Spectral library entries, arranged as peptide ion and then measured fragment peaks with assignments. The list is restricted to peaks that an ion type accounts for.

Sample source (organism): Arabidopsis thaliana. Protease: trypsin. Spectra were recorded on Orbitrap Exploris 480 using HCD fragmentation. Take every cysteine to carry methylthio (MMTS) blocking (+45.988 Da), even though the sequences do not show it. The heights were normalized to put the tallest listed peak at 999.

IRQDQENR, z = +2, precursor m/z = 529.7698
158.093 212 = y1-NH3
175.119 331 = y1
253.167 634 = b2-NH3
270.193 145 = b2
272.136 151 = y2-NH3
289.163 869 = y2
513.280 999 = b4
521.259 912 = prec-NH3++
546.263 754 = y4
641.340 256 = b5
661.295 318 = y5
742.387 212 = a6
770.383 628 = b6
772.326 224 = y6-NH3
789.351 625 = y6
884.426 386 = b7
928.427 545 = y7-NH3
Estimated probability: 99%

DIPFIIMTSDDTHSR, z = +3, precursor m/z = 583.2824
120.081 117 = immonium F
161.093 19 = internal TS-CO
175.119 46 = y1
189.087 21 = internal TS
199.181 205 = internal II-CO
200.109 31 = y3++
201.124 999 = a2
205.101 29 = internal MT-CO
217.134 713 = internal PF-CO
227.176 140 = internal II
229.119 91 = b2
233.096 49 = internal MT
233.165 145 = internal FI-CO
245.129 883 = internal PF
250.633 59 = y4++
261.161 137 = internal FI
262.151 70 = y2
308.147 24 = y5++
346.181 17 = internal IMT
358.213 390 = internal IPF
365.660 33 = y6++
374.245 47 = internal FII
399.211 77 = y3
409.176 68 = y7++
450.695 46 = y8-H2O++
459.700 148 = y8++
471.298 137 = internal IPFI
500.259 176 = y4
507.247 79 = y13+++
516.215 63 = y9-H2O++
525.221 204 = y9++
572.758 51 = y10-H2O++
602.337 36 = internal PFIIM
615.286 186 = y5
638.305 69 = y11++
711.842 42 = y12++
730.313 159 = y6
760.367 36 = y13++
799.335 20 = y7-H2O
800.322 20 = y7-NH3
817.345 379 = y7
900.383 52 = y8-H2O
918.393 678 = y8
1031.423 70 = y9-H2O
1049.434 698 = y9
1144.508 29 = y10-H2O
1162.518 390 = y10
1275.604 138 = y11
1422.670 30 = y12
Estimated probability: 99%